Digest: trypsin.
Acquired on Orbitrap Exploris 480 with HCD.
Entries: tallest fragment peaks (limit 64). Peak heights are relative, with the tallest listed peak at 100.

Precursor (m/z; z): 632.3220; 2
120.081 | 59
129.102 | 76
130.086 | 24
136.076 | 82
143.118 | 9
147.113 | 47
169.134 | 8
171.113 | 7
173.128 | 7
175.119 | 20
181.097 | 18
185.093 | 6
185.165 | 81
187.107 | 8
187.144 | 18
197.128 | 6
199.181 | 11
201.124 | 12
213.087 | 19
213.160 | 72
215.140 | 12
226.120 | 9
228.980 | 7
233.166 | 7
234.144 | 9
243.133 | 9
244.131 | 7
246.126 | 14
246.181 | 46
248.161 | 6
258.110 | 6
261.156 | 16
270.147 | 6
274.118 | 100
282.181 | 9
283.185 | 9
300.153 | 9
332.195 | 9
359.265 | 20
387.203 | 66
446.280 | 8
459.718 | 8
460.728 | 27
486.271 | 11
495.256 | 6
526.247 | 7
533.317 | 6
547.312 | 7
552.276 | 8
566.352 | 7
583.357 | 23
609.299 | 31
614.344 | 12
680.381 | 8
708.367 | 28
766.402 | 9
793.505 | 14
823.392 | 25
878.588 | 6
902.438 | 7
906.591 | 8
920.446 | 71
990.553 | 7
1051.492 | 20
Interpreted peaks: 147.113 = y1 +K, 234.144 = y2 +S, 495.256 = y5 +GFG, 552.276 = y6 +G, 609.299 = y7 +G, 708.367 = y8 +V, 823.392 = y9 +D, 920.446 = y10 +P, 460.728 = y10(2+), 1051.492 = y11 +M, 526.247 = y11(2+), 213.160 = b2 +VI, 129.102 = y1-H2O, 130.086 = y1-NH3, 902.438 = y10-H2O, 185.165 = a2, 120.081 = immonium F
Suggested sequence: VIMPDVGGGFGSK, very strong, 99%
Modifications: none
Theoretical neutral mass: 1262.6329 Da
Error: -2.7 ppm
Explained intensity: 45%
Bond coverage: 9 of 12
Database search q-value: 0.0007
Precursor neutral mass: 1262.629 Da